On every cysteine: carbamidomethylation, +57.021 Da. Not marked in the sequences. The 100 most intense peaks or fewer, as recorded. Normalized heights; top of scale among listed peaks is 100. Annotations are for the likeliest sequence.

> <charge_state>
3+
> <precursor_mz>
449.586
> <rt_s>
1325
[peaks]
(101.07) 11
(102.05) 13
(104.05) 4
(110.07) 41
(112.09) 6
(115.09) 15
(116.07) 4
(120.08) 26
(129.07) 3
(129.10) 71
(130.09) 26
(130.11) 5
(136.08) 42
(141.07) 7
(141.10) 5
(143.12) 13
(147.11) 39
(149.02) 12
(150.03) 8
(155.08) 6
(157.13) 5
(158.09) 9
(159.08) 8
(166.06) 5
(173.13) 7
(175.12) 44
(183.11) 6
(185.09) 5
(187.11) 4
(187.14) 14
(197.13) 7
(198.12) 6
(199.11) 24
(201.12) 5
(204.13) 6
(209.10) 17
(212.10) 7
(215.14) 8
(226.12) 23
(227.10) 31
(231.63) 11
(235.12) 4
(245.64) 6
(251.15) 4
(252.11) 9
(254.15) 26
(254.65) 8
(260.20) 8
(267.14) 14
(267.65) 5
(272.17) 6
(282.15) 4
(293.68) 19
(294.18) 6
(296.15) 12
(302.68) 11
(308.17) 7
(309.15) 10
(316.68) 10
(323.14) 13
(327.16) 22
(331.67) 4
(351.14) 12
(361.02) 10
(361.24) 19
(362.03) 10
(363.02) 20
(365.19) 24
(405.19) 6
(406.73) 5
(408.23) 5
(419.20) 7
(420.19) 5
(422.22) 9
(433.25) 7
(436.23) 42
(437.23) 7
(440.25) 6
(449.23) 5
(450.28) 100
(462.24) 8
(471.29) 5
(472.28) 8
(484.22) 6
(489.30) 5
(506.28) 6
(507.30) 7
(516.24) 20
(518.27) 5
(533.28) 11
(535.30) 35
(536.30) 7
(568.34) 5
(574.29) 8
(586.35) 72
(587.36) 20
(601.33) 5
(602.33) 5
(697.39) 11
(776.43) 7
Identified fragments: 586.35 -> y5; 129.10 -> y1-H2O; 436.23 -> b4; 110.07 -> immonium H; 147.11 -> y1; 535.30 -> b5; 130.09 -> y1-NH3; 365.19 -> b3; 327.16 -> PQT internal; 587.36 -> y5 isotope; 293.68 -> y5++; 361.24 -> y3; 102.05 -> immonium E; 323.14 -> NHA internal; 697.39 -> y6-H2O; 101.07 -> immonium Q; 309.15 -> PQT-H2O internal; 316.68 -> b6++; 472.28 -> y4-NH3; 260.20 -> y2; 419.20 -> b4-NH3; 507.30 -> a5; 536.30 -> b5 isotope; 437.23 -> b4 isotope; 308.17 -> HAV internal; 294.18 -> y5++ isotope; 440.25 -> PQTL internal; 408.23 -> a4; 489.30 -> y4; 518.27 -> b5-NH3; 130.11 -> y1-H2O isotope; 568.34 -> y5-H2O; 406.73 -> y7++; 471.29 -> y4-H2O
Possible sequences:
1) LNHAVPEPQTLK [99%]
Mods: none
Chemical formula: C60H99N17O18
Bonds covered: 9 of 11
Observed mass: 1345.736 Da

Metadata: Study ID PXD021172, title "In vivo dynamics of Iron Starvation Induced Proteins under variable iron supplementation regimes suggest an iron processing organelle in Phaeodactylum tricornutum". The sample was prepared from Phaeodactylum tricornutum. Conditions of this sample: material: cells. The protein sample was treated with trypsin for digestion. Instrument for these spectra: Q Exactive Plus.